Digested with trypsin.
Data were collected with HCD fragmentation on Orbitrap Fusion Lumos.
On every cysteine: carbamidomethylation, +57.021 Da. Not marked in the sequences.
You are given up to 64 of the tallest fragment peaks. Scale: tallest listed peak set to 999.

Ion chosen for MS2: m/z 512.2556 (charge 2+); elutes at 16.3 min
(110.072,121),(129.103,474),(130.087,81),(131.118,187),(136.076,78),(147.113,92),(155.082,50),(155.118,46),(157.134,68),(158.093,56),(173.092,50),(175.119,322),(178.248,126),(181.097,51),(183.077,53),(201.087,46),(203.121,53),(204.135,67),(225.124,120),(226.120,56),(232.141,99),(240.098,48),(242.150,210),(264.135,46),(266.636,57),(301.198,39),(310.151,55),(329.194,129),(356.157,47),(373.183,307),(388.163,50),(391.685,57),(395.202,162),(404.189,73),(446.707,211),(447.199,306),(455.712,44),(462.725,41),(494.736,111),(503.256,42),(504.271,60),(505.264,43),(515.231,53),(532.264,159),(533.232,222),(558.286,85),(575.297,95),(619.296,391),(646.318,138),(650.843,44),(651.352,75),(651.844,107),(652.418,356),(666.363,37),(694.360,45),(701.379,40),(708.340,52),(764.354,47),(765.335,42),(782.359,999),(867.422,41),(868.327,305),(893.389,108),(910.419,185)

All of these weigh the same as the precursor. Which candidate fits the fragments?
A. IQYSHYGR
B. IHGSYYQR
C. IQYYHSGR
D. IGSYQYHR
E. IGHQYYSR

Choose A, IQYSHYGR. Looking at matched b and y ions, we get 12 for A, 4 for B, 9 for C, 3 for D and 3 for E.

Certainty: very high, 99%
Marked peaks: 110.07 = immonium H, 136.08 = immonium Y, 158.09 = y1-NH3, 175.12 = y1, 225.12 = b2-NH3, 232.14 = y2, 242.15 = b2, 266.64 = y4^2, 310.15 = y5^2, 388.16 = int(YSH), 391.69 = y6^2, 395.20 = y3, 446.71 = y7-H2O^2, 447.20 = y7-NH3^2, 455.71 = y7^2, 532.26 = y4, 619.30 = y5, 764.35 = y6-H2O, 765.34 = y6-NH3, 782.36 = y6, 893.39 = y7-NH3, 910.42 = y7